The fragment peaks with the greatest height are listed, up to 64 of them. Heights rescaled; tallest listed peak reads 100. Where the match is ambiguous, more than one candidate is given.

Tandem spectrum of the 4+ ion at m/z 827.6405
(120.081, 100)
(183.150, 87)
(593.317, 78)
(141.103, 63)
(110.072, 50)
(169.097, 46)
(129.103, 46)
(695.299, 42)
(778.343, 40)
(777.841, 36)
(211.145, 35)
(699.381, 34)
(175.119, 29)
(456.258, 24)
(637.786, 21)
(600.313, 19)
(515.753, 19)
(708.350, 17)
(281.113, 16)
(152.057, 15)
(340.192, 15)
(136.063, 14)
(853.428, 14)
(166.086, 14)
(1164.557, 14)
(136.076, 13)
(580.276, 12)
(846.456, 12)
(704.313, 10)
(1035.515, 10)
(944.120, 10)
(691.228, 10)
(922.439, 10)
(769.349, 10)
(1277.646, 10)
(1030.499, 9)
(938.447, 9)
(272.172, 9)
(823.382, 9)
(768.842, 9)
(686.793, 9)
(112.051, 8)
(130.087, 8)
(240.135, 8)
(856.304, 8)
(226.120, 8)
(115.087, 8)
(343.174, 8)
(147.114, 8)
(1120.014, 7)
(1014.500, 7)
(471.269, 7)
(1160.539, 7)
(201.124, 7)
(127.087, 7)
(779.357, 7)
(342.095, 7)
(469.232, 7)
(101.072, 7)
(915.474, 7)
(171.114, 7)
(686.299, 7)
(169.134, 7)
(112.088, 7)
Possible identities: none found
Neutral mass: 3306.533 Da

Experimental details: Sample from Neurospora crassa. The sample: strain: FGSC 2489; genotype: wild type; medium: Vogel's salts, pre-grown on 2% sucrose; treatment: D-galacturonic acid + L-rhamnose; dose: 1 mM each; time: 2 minute; extract: IMAC phosphopeptide enrichment. Instrument for these spectra: Q Exactive.